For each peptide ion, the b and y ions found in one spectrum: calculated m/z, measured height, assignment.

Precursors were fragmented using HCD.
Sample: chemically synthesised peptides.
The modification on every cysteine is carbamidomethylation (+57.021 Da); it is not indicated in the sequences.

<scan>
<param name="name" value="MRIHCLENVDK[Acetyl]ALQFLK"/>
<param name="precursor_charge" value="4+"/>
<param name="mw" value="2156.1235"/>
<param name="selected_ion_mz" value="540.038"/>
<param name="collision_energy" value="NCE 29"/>
<mz>147.113 260.197 288.149 324.708 349.665 406.207 407.265 445.279 470.728 480.236 503.915 527.750 535.324 538.292 577.284 634.797 648.408 698.323 719.445 719.850 755.369 811.407 811.911 875.940 889.551 940.449 949.474 1004.578 1054.492 1268.587</mz>
<rel>210 150 20 80 80 80 250 90 250 30 50 999 340 180 490 789 689 50 689 470 370 90 60 30 150 90 20 90 50 30</rel>
<annotation>"y(1)" "y(2)" "b(2)" "y(5)++" "b(5)++" "b(6)++" "y(3)" "y(7)++" "b(7)++" "b(11)+++" "b(12)+++" "b(8)++" "y(4)" "b(4)" "b(9)++" "b(10)++" "y(5)" "b(5)" "y(6)" "b(11)++" "b(12)++" "b(6)" "b(13)++" "b(14)++" "y(7)" "b(7)" "b(15)++" "y(8)" "b(8)" "b(10)"</annotation>
</scan>

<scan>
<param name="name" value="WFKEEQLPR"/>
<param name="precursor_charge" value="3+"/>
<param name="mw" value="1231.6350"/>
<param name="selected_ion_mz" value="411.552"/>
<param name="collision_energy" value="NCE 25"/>
<mz>136.589 175.119 193.132 272.172 334.155 360.671 385.256 386.203 424.701 450.251 513.314 523.785 642.357 720.335 771.400 848.394</mz>
<rel>31 52 10 635 21 31 260 21 21 333 156 999 83 42 354 31</rel>
<annotation>"y(2)++" "y(1)" "y(3)++" "y(2)" "b(2)" "b(5)++" "y(3)" "y(6)++" "b(6)++" "y(7)++" "y(4)" "y(8)++" "y(5)" "b(5)" "y(6)" "b(6)"</annotation>
</scan>

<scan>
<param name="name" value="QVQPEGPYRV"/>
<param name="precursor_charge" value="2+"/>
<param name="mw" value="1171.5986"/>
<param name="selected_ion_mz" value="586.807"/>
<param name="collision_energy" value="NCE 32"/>
<mz>228.134 274.187 356.193 409.214 528.267 534.303 591.325 720.367 817.420 945.479 1044.547</mz>
<rel>150 30 80 150 50 70 310 90 999 290 20</rel>
<annotation>"b(2)" "y(2)" "b(3)" "y(7)++" "b(9)++" "y(4)" "y(5)" "y(6)" "y(7)" "y(8)" "y(9)"</annotation>
</scan>

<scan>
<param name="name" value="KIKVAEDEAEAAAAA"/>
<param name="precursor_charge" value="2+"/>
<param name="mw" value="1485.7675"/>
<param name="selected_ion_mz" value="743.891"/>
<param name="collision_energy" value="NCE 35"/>
<mz>161.092 232.129 242.186 303.166 370.281 374.203 392.732 457.253 469.350 492.772 540.387 557.293 592.812 628.330 663.849 669.429 699.367 784.456 913.499 984.536 1113.579 1184.616 1255.653 1326.690</mz>
<rel>729 150 220 50 160 30 140 140 190 629 340 969 999 300 100 260 30 280 310 500 260 230 150 70</rel>
<annotation>"y(2)" "y(3)" "b(2)" "y(4)" "b(3)" "y(5)" "b(7)++" "b(8)++" "b(4)" "b(9)++" "b(5)" "b(10)++" "b(11)++" "b(12)++" "b(13)++" "b(6)" "b(14)++" "b(7)" "b(8)" "b(9)" "b(10)" "b(11)" "b(12)" "b(13)"</annotation>
</scan>

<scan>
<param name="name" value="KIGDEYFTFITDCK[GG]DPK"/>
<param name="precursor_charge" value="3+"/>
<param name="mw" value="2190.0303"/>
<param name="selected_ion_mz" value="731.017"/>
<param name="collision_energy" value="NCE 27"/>
<mz>147.113 242.186 244.166 359.193 381.184 414.235 438.698 477.732 489.221 543.277 545.763 551.266 601.330 607.808 619.298 658.332 669.822 706.341 743.356 761.361 824.887 853.409 876.388 954.457 974.443 975.433 977.436 1031.975 1090.520 1101.525 1214.609 1237.588 1315.657 1338.636 1430.684 1590.714</mz>
<rel>60 20 979 50 20 30 20 70 130 60 80 20 70 10 30 90 10 160 10 190 10 240 500 410 300 80 999 20 250 579 200 90 40 40 50 30</rel>
<annotation>"y(1)" "b(2)" "y(2)" "y(3)" "y(5)++" "b(4)" "y(6)++" "b(8)++" "y(7)++" "b(5)" "y(8)++" "b(9)++" "y(4)" "b(10)++" "y(9)++" "b(11)++" "y(10)++" "b(6)" "y(11)++" "y(5)" "y(12)++" "b(7)" "y(6)" "b(8)" "b(15)++" "y(15)++" "y(7)" "y(16)++" "y(8)" "b(9)" "b(10)" "y(9)" "b(11)" "y(10)" "b(12)" "b(13)"</annotation>
</scan>